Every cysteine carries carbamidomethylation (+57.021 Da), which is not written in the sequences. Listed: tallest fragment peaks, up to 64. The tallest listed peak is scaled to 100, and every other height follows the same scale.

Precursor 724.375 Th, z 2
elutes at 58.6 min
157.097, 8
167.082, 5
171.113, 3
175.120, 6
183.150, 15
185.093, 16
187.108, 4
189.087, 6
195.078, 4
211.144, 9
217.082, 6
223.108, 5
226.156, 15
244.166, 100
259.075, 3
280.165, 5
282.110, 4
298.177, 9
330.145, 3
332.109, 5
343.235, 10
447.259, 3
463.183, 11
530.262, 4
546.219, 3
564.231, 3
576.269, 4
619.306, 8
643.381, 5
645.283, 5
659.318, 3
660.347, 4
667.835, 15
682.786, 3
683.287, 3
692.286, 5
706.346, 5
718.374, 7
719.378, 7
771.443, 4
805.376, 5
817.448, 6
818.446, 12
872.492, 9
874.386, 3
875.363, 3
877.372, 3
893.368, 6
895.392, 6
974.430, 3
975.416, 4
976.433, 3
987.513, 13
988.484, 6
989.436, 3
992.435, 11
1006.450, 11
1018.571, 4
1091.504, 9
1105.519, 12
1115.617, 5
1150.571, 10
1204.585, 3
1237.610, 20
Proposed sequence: IPSYDTQSNVVPK (confidence 0.99)
Modifications: none
Elemental formula: C64H102N16O22
Calculated mass: 1446.7355 Da
Explained intensity: 68%
Cleavages seen: 10 of 12
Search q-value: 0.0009
Source protein: Arylphorin (733005, Q1HPP4)
Residues: 690-702
Protein's organism: Bombyx mori
Observed mass: 1446.735 Da
Termini: one end was not made by the enzyme
Interpreted peaks: y2 at 244.166 | y3 at 343.235 | y6 at 643.381 | y7 at 771.443 | y8 at 872.492 | y9 at 987.513 | y10 at 1150.571 | y11 at 1237.610 | y11(2+) at 619.306 | y12(2+) at 667.835 | b2 at 211.144 | b3 at 298.177 | b5 at 576.269 | b7 at 805.376 | b9 at 1006.450 | b10 at 1105.519 | b11 at 1204.585 | y2-H2O at 226.156 | y12-NH3(2+) at 659.318 | b3-H2O at 280.165 | a2 at 183.150 | internal PS-CO at 157.097 | internal PS-H2O at 167.082 | internal PS at 185.093 | internal DT-CO at 189.087 | internal DT at 217.082 | internal QSN at 330.145 | internal PSYD at 463.183 | internal PSYDT at 564.231 | internal PSYDTQ at 692.286

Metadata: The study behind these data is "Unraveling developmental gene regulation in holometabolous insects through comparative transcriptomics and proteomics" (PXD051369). Sample species: Bombyx mori. Recorded for this sample: material: whole animal; time: pupa, day 3 post-pupation; stage: pupa. Digestion of the proteins employed trypsin. Setup: Orbitrap Exploris 480, HCD.